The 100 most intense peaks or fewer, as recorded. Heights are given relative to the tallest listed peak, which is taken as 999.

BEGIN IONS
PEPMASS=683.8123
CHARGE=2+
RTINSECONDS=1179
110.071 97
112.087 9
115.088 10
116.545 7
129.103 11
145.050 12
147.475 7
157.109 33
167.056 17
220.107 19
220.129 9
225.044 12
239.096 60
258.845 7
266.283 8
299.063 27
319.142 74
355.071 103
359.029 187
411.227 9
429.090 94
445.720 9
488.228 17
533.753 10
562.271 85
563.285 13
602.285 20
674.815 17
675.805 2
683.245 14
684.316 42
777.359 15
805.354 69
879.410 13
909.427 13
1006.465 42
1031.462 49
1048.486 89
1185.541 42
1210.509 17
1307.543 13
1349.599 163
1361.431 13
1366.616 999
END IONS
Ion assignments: 319.142 (y2); 562.271 (y4); 879.410 (y7); 1210.509 (y10); 488.228 (b4); 805.354 (b7); 1048.486 (b9); 1185.541 (b10); 1031.462 (b9-NH3); 777.359 (a7); 674.815 (p-H2O²⁺); 1366.616 (p); 110.071 (imm. H); 112.087 (imm. R-NH3)
Best candidate: RAMESTESRHY
Probability correct: 99%
Other possibilities: none
Modifications: none; Elemental formula: C55H87N19O20S; Monoisotopic mass: 1365.6095 Da; Bonds covered: 5 of 10; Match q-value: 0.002; Observed mass: 1365.610 Da

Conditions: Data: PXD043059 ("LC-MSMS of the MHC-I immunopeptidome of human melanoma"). The analysed material came from Homo sapiens. The sample: extract: MHC class I immunoprecipitated peptides. The peptides were analyzed without enzymatic digestion. The instrument was orbitrap.